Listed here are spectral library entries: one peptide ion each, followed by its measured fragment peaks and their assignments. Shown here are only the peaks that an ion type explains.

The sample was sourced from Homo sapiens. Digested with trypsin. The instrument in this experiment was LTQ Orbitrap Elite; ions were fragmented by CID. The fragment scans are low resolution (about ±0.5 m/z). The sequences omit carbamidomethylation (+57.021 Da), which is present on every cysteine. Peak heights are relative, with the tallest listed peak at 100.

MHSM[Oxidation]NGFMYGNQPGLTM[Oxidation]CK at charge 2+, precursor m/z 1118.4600
555.3 9 y4
821.4 13 b7
822.4 100 y7
823.5 21 y7 iso1
933.5 10 y8-NH3
952.4 16 b8
984.7 37 y17²⁺
1121.6 9 y10
1172.5 12 b10
1269.6 9 b11-NH3
1284.7 48 y11
1285.7 16 y11 iso1
1286.6 13 b11
1287.6 13 b11 iso1
1414.7 72 b12
1415.6 65 y12
1551.7 12 b14-NH3
1562.7 10 y13
1681.8 39 b15
1880.8 11 y16
Reliability: 90%
Lower-ranked matches: M[Oxidation]HSMNGFMYGNQPGLTM[Oxidation]CK (prob. 10%)

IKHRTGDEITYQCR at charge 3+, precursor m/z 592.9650
242.3 2 b2
361.3 3 b3-H2O
404.7 3 b7²⁺
463.3 4 y3
525.9 19 b9²⁺
533.9 2 y8-H2O²⁺
555.4 15 y13³⁺
567.5 8 b10-H2O²⁺
626.3 8 y4
699.9 8 y11²⁺
721.9 5 b12²⁺
727.3 19 y5
728.4 5 y5 iso1
768.6 100 y12²⁺
840.5 5 y6
937.6 2 b8
969.5 4 y7
970.6 1 y7 iso1
Reliability: 99%